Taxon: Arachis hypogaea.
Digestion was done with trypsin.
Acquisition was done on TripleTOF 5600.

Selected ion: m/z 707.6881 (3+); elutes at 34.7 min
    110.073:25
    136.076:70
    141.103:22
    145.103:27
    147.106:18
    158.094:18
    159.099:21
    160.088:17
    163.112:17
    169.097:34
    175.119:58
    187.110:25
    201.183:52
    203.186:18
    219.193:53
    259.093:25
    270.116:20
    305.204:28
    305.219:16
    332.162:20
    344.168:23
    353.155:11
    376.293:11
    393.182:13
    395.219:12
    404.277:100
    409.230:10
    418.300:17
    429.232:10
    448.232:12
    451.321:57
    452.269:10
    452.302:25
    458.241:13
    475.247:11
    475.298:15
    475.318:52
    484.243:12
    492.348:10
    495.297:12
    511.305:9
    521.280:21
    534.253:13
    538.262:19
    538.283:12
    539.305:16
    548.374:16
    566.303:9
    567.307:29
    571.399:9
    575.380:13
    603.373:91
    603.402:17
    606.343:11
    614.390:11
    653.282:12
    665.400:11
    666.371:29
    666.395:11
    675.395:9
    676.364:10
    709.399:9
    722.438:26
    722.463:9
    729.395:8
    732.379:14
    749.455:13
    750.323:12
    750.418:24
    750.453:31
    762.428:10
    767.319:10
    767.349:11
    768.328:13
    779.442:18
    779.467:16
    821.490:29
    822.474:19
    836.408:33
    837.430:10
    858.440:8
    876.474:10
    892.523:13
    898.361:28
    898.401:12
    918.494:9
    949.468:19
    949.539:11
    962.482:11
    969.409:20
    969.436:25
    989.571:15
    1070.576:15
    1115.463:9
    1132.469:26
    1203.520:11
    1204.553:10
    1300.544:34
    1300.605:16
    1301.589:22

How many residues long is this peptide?
16 residues.

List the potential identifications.
(itraq8)-VAQFAPAYAMNDEFSR, 0.99

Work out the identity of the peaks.
Imm-Y (136.076), y1-NH3 (158.094), y1 (175.119), internal PAY (332.162), a1 (376.293), b1 (404.277), b2 (475.318), y4 (538.262), a3 (575.380), b3 (603.373), y5 (653.282), b4 (750.453), y6 (767.319), b5 (821.490), y7 (898.361), y8 (969.409), b7 (989.571), y9-NH3 (1115.463), y9 (1132.469), y10 (1203.520), y11 (1300.544)

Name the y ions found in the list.
y1, y4, y5, y6, y7, y8, y9, y10 and y11.